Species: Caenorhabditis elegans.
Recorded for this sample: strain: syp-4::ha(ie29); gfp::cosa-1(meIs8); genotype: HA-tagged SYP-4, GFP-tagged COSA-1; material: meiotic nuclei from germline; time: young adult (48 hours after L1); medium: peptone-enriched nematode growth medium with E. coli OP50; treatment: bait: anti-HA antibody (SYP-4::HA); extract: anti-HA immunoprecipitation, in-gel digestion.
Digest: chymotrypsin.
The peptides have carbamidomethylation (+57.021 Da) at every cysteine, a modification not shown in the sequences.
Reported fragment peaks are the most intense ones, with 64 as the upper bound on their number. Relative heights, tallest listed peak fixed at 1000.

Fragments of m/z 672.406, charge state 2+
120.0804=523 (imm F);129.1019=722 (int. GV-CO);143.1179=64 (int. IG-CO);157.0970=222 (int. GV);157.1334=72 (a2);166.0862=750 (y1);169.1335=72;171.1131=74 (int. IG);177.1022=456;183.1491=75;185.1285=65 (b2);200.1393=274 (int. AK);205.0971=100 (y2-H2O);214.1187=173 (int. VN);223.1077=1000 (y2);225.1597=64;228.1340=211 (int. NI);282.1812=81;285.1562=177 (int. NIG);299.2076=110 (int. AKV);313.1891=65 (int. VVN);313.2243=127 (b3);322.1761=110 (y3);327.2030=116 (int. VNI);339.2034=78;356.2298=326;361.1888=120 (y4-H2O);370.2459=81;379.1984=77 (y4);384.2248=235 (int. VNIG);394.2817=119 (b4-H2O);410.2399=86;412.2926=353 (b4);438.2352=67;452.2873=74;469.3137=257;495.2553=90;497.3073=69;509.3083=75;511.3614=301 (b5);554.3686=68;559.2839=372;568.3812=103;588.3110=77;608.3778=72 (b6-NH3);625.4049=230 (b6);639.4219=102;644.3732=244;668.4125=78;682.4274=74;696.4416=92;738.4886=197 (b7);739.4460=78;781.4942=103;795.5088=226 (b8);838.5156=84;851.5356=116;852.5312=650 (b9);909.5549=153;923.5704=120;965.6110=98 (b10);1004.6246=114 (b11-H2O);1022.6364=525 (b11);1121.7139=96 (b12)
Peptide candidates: {"LAKVVNIGGLGVGF": "99%"}
Monoisotopic mass: 1342.7973 Da; Explained intensity: 69%; Bonds covered: 12 of 13; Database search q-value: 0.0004; From protein: UDP-glucuronosyltransferase (ugt-62, Q21603); Protein's organism: Caenorhabditis elegans; Measured neutral mass: 1342.797 Da; Specificity: one end was not made by the enzyme